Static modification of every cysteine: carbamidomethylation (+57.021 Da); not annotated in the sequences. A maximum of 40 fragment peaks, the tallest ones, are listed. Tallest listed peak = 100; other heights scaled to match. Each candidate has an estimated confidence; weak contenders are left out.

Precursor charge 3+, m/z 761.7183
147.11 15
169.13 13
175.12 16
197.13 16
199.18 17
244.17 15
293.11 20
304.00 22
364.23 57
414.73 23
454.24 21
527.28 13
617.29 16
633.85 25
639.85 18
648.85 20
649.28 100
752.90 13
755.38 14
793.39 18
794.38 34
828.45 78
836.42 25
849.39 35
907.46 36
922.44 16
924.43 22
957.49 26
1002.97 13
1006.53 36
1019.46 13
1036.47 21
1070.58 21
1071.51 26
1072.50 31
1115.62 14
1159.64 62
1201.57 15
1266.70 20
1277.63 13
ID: HSVQVDQLVLQNESM[Oxidation]EAALR
ID confidence: 90%
Formula: C95H159N29O34S; Calculated mass: 2282.1325 Da; Precursor error: +0.3 ppm; Intensity explained: 22%; Bond coverage: 7 of 19; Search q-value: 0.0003; From protein: NF-kappa-B essential modulator (IKBKG, Q95KU9); Residues: 195-214; Observed mass: 2282.133 Da
Peaks accounted for:
147.11 15 unassigned
169.13 13 unassigned
175.12 16 y1
197.13 16 unassigned
199.18 17 unassigned
244.17 15 unassigned
293.11 20 unassigned
304.00 22 unassigned
364.23 57 unassigned
414.73 23 unassigned
454.24 21 b8++
527.28 13 unassigned
617.29 16 unassigned
633.85 25 unassigned
639.85 18 unassigned
648.85 20 unassigned
649.28 100 unassigned
752.90 13 unassigned
755.38 14 unassigned
793.39 18 y7
794.38 34 b7
828.45 78 unassigned
836.42 25 unassigned
849.39 35 unassigned
907.46 36 b8
922.44 16 y8
924.43 22 unassigned
957.49 26 unassigned
1002.97 13 unassigned
1006.53 36 b9
1019.46 13 y9-NH3
1036.47 21 y9
1070.58 21 unassigned
1071.51 26 unassigned
1072.50 31 unassigned
1115.62 14 unassigned
1159.64 62 unassigned
1201.57 15 unassigned
1266.70 20 unassigned
1277.63 13 y11

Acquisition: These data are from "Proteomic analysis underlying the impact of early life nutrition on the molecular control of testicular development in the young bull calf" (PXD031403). The material is from Bos taurus. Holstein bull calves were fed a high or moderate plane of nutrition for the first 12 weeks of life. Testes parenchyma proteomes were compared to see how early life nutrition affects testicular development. Sample details: material: testes parenchyma. The protease here was trypsin. The measurements used Q Exactive as the mass spectrometer and HCD for fragmentation.